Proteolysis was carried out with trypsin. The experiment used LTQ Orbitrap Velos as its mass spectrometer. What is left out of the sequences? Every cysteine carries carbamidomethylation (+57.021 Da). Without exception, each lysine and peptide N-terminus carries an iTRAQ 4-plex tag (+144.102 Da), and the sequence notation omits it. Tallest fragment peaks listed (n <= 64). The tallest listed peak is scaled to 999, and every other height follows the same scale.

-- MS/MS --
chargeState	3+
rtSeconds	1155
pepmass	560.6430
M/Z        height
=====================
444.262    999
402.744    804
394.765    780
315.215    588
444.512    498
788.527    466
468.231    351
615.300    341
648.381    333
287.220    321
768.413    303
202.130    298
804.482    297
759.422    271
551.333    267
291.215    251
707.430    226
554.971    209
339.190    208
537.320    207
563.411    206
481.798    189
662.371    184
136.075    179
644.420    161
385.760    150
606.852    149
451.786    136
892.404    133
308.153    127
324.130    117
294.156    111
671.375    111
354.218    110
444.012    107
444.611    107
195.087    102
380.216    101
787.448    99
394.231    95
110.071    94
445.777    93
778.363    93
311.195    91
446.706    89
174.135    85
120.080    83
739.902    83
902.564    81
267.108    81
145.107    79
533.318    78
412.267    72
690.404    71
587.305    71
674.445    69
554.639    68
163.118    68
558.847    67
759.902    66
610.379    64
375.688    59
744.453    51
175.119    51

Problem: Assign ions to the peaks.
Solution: y1 = 291.215, y2 = 563.411, y4 = 788.527, y4++ = 394.765, y5 = 902.564, y5++ = 451.786, y6++ = 533.318, y7++ = 606.852, y8++ = 671.375, y9++ = 739.902, b1 = 202.130, b2 = 339.190, b3 = 468.231, b4 = 615.300, b4++ = 308.153, b5 = 778.363, b6 = 892.404, b6++ = 446.706, y3-NH3 = 674.445, y8-H2O++ = 662.371, a1 = 174.135, a2 = 311.195, a4 = 587.305, precursor-H2O+++ = 554.639, precursor-NH3+++ = 554.971, internal HE = 267.108, imm H = 110.071, imm F = 120.080, imm Y = 136.075, intact tag = 145.107

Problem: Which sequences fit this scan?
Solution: {"GHEFYNPQKK": "confident, 99%"}

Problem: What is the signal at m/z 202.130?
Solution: The ion b1 gives the peak at m/z 202.130; it corresponds to the first residue (G), charge 1+.